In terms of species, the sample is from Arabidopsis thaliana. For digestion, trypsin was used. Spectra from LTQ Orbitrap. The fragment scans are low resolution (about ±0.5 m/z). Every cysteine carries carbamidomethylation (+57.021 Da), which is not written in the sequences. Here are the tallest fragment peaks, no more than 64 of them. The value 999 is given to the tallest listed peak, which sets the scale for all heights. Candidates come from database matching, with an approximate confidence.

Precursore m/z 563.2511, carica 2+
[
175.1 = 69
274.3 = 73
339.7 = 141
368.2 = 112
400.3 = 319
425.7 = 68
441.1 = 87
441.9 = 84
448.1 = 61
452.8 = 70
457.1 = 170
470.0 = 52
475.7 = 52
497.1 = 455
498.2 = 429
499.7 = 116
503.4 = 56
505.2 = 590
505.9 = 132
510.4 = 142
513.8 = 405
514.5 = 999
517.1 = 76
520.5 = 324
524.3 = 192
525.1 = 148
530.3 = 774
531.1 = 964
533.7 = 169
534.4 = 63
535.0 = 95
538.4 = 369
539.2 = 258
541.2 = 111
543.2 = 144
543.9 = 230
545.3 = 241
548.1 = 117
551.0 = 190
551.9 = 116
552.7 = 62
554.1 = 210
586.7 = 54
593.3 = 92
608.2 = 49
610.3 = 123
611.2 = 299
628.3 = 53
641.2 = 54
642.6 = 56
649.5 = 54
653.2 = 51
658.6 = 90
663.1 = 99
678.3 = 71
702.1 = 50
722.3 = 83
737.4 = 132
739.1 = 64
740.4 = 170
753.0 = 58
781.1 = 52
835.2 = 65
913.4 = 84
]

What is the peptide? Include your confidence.
EGAQELGS(ph)VR
Estimated confidence: 0.99

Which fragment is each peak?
[(514.5, "precursor-H3PO4(2+)"), (497.1, "b5-H2O"), (400.3, "y4-H3PO4"), (611.2, "y5 or b6-NH3"), (554.1, "precursor-H2O(2+)"), (740.4, "y6"), (610.3, "b6-H2O"), (368.2, "b4-H2O"), (593.3, "y5-H2O"), (441.1, "y3"), (722.3, "y6-H2O"), (274.3, "y2"), (175.1, "y1"), (835.2, "b8-NH3"), (628.3, "b6")]

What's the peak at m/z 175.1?
m/z 175.1 is y1: the last residue (R), charge 1+.

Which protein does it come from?
Callose synthase 12 (CALS12, Q9ZT82), residues 1017 to 1026; it is shared, with other genes numbering 3.

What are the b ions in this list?
b6.

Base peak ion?
That's precursor-H3PO4(2+) at m/z 514.5, in other words the whole peptide after loss of phosphoric acid.